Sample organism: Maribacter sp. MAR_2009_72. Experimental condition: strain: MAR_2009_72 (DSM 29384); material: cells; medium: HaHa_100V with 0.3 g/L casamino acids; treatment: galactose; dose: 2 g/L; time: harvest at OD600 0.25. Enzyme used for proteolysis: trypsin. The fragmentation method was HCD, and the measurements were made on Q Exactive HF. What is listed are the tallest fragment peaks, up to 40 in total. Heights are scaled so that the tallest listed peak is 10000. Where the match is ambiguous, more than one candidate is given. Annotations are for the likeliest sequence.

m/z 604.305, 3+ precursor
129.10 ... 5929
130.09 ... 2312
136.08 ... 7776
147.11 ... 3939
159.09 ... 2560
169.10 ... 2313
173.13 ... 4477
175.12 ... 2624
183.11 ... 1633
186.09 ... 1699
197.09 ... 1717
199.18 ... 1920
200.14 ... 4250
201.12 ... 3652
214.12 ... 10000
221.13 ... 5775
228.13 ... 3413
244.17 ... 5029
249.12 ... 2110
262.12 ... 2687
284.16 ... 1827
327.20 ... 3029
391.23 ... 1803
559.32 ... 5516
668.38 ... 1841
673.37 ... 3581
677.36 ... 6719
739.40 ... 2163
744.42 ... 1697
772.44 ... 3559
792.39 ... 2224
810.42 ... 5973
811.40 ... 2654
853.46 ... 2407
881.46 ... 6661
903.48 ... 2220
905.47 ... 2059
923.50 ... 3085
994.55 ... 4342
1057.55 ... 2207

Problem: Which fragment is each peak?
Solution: {"129.10": "y1-H2O", "221.13": "a2", "559.32": "y5", "244.17": "y2", "147.11": "y1", "673.37": "y6", "772.44": "y7", "130.09": "y1-NH3", "903.48": "y8", "1057.55": "y10", "249.12": "b2", "391.23": "y3"}

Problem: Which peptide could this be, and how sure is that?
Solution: {"TFFNMLGPMVNPAFPK": 0.99}

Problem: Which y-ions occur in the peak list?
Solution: y1, y2, y3, y5, y6, y7, y8 and y10.

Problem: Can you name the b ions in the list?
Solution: b2.